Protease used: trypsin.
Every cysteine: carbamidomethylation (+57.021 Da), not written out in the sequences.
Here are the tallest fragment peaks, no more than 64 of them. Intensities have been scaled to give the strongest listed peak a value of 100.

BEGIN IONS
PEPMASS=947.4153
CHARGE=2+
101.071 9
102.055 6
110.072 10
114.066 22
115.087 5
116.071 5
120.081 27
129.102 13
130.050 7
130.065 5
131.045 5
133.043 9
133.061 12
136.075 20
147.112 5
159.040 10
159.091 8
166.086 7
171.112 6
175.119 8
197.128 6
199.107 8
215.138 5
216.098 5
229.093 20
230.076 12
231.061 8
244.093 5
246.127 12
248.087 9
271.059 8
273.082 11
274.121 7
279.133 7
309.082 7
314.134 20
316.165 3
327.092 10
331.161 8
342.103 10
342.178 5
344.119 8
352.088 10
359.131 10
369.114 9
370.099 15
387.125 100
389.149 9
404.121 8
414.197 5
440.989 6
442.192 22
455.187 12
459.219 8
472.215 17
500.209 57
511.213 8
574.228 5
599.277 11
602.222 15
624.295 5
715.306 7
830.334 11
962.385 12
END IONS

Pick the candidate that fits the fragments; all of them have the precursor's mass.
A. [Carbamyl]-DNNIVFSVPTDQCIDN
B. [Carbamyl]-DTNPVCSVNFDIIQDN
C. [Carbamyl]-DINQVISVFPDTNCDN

Candidate A. Matches among the b and y ions: 8 for A, 3 for B and 3 for C.

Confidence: highly likely
Explained peaks: {"b3+": 387.125, "b4+": 500.209, "imm. F": 120.081, "internal-PTDQ": 442.192, "internal-NN": 229.093, "internal-PTD": 314.134, "a4+": 472.215, "internal-PTDQC": 602.222, "b3-NH3+": 370.099, "internal-CI-CO": 246.127, "y1+": 133.061, "y8+": 962.385, "y2-H2O+": 230.076, "b2+": 273.082, "b5+": 599.277, "b1+": 159.040, "a3+": 359.131, "b3-H2O+": 369.114, "imm. Q": 101.071, "internal-CID": 389.149, "imm. C(cam)": 133.043, "y2+": 248.087, "internal-PT": 199.107, "y2-NH3+": 231.061, "internal-DQC": 404.121, "internal-PTDQCI": 715.306, "internal-CI": 274.121, "internal-PT-CO": 171.112, "internal-VP": 197.128, "a1+": 131.045, "internal-DQ": 244.093, "internal-NNI": 342.178, "internal-DQ-CO": 216.098}